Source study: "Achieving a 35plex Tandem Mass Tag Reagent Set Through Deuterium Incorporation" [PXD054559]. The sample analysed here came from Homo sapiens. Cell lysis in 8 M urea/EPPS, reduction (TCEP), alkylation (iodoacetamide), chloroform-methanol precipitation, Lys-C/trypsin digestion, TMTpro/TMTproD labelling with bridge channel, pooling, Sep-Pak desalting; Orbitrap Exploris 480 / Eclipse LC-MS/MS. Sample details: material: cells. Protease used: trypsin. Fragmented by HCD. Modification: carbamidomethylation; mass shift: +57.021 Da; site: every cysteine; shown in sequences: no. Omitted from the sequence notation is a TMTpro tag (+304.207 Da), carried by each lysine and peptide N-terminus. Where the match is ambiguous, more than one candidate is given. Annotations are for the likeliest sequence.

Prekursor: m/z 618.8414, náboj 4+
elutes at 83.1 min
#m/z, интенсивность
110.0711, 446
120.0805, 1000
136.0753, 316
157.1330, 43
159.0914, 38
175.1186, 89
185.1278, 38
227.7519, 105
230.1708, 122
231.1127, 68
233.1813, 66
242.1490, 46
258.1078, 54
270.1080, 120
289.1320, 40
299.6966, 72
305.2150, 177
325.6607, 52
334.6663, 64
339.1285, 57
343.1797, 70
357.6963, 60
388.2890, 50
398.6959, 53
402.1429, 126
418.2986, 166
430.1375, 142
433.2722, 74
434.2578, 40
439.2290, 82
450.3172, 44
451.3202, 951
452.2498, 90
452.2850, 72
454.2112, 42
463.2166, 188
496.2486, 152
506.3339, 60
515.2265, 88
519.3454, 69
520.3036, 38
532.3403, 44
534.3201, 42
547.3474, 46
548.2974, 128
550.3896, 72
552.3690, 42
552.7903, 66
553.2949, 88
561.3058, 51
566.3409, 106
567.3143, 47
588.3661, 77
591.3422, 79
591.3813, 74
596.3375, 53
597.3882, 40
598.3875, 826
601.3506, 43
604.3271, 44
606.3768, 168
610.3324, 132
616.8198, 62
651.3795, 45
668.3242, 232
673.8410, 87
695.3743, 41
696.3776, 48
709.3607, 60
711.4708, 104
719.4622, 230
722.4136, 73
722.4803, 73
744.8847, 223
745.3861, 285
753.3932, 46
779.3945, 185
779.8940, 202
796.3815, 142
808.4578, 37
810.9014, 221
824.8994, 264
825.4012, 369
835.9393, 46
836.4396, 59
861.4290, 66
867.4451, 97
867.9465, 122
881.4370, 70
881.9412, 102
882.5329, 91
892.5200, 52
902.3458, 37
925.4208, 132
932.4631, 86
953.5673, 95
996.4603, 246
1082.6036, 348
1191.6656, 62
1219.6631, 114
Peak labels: 451.3202 -> y1+ | 598.3875 -> y2+ | 299.6966 -> y2++ | 711.4708 -> y3+ | 418.2986 -> b1+ | 519.3454 -> b2+ | 606.3768 -> b3+ | 719.4622 -> b4+ | 953.5673 -> b6+ | 1082.6036 -> b7+ | 1219.6631 -> b8+ | 610.3324 -> b8++ | 744.8847 -> b11++ | 824.8994 -> b12++ | 881.4370 -> b13++ | 588.3661 -> b3-H2O+ | 1191.6656 -> a8+ | 270.1080 -> internal PGD | 430.1375 -> internal PGDC | 110.0711 -> imm(H) | 120.0805 -> imm(F) | 136.0753 -> imm(Y) | 305.2150 -> cleaved tag | 745.3861 -> b11++ iso1 | 825.4012 -> b12++ iso1 | 881.9412 -> b13++ iso1
Match: LTSLYAEHPGDCLIFK [firm]
Modifications: only the fixed ones
Calculated mass: 2471.3380 Da
Protein match: Mitotic spindle assembly checkpoint protein MAD1 (MAD1L1, Q9Y6D9)
Residues: 651-666